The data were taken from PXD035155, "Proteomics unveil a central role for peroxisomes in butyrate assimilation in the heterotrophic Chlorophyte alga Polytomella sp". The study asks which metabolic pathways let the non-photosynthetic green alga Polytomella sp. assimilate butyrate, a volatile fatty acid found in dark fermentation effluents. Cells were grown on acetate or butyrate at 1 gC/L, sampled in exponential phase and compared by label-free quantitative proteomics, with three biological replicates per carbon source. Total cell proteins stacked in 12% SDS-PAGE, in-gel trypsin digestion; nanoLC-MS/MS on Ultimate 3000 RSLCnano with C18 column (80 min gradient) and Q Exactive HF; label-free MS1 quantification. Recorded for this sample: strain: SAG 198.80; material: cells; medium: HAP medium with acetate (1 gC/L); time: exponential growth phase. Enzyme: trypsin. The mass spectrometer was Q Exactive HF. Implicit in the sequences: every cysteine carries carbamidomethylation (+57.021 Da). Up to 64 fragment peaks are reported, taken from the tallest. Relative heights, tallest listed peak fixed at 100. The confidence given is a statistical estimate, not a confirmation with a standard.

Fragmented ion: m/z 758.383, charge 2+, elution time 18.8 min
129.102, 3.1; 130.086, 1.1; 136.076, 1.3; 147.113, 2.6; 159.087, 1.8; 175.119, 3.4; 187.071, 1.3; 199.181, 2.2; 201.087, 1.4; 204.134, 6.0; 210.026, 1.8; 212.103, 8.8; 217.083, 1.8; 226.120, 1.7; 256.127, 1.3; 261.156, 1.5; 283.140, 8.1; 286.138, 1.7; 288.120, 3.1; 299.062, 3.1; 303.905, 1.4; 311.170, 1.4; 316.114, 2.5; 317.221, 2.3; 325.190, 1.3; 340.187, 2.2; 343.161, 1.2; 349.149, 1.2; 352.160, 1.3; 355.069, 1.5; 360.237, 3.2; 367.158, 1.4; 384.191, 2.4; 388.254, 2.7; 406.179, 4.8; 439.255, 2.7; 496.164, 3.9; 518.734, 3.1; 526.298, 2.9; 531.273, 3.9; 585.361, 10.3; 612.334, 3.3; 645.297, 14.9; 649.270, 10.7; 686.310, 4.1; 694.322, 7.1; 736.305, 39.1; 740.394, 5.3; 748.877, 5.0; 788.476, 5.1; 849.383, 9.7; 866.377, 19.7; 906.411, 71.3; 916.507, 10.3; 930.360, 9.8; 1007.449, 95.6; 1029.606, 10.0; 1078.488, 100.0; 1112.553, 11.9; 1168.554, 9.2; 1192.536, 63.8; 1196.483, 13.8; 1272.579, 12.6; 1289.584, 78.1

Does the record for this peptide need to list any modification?
No.

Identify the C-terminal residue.
Arginine, R.

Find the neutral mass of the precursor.
Taking the proton mass 1.00728 off the m/z and then multiplying by 2 gives 1514.751 Da.

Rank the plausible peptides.
ILPNATGLSNEACR
Est. probability: 99%

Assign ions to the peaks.
175.119 = y1, 199.181 = a2, 201.087 = internal-EA, 212.103 = internal-PN, 283.140 = internal-PNA, 406.179 = y3, 645.297 = y12++, 649.270 = y5, 736.305 = y6, 849.383 = y7, 906.411 = y8, 1007.449 = y9, 1078.488 = y10, 1192.536 = y11, 1272.579 = y12-NH3, 1289.584 = y12

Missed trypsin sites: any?
No site was missed.

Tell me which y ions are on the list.
y1, y3, y5, y6, y7, y8, y9, y10, y11 and y12.

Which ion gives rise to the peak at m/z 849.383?
The annotation at m/z 849.383 is y7, which stands for the last 7 residues (LSNEACR), charge 1+.